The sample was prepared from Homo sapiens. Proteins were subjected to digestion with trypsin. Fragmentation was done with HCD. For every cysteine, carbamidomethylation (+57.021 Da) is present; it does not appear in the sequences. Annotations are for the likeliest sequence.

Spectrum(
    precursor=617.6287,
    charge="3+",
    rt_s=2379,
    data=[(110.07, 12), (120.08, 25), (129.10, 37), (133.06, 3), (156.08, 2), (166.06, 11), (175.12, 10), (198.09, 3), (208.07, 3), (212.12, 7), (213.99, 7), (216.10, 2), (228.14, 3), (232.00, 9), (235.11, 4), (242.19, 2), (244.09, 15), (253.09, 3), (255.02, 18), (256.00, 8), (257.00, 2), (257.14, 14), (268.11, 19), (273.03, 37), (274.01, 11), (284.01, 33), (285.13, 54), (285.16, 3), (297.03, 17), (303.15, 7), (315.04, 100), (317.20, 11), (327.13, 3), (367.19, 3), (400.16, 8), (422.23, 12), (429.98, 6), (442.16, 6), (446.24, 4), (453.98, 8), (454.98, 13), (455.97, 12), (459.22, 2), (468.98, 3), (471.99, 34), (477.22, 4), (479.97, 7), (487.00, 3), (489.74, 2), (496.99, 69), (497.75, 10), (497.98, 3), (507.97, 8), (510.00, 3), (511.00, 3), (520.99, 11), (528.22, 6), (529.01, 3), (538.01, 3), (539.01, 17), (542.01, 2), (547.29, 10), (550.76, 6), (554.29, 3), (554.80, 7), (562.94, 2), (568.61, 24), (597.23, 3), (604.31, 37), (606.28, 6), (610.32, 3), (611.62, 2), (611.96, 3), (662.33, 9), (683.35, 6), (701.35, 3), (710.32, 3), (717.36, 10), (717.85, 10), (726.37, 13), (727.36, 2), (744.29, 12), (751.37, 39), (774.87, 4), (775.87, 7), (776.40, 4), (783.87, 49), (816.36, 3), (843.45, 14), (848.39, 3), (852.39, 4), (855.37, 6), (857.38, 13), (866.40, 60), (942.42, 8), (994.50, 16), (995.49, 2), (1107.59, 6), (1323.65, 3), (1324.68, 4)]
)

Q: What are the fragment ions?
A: 175.12 (y1 +R), 317.20 (y3 +AA), 446.24 (y4 +E), 547.29 (y5 +T), 604.31 (y6 +G), 751.37 (y7 +F), 866.40 (y8 +D), 994.50 (y9 +K), 497.75 (y9 2+), 1107.59 (y10 +L), 554.29 (y10 2+), 1323.65 (y12 +SE), 662.33 (y12 2+), 783.87 (y14 2+ +N[+0.9840]Q), 568.61 (y15 3+ +H), 285.13 (b2 +FH), 400.16 (b3 +N[+0.9840]), 528.22 (b4 +Q), 744.29 (b6 +SE), 857.38 (b7 +L), 550.76 (b9 2+ +KD), 367.19 (y7-H2O 2+), 848.39 (y8-H2O), 717.36 (y13-H2O 2+), 717.85 (y13-NH3 2+), 774.87 (y14-H2O 2+), 597.23 (b5-H2O), 257.14 (a2), 611.62 (p-H2O 3+), 110.07 (imm. H), 120.08 (imm. F)

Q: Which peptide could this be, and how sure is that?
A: FHN[+0.9840]QSELKDFGTEAAR [98%]